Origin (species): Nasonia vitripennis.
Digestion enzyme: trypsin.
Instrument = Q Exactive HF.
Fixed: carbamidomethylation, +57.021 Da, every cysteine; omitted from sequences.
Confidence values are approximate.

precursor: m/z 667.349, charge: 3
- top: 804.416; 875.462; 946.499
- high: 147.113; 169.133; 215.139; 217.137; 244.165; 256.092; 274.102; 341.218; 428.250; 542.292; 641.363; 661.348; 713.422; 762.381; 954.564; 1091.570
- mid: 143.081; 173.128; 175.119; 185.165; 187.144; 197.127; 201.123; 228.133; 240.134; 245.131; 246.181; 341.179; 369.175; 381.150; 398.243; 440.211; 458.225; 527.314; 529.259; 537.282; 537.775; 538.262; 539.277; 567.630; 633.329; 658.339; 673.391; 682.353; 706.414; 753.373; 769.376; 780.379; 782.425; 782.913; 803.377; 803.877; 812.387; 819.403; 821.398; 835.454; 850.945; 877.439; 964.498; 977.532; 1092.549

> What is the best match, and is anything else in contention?
EGIHTLEKQEEFAEIVK, confident, 99%

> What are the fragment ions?
147.113 y1
661.348 parent-H2O+++
762.381 b7-H2O
964.498 y8
246.181 y2
706.414 y6
835.454 y7
812.387 b14-H2O++
538.262 b5
633.329 b6-H2O
821.398 b14++
850.945 y14++
567.630 y14+++
1092.549 y9
537.775 y9-H2O++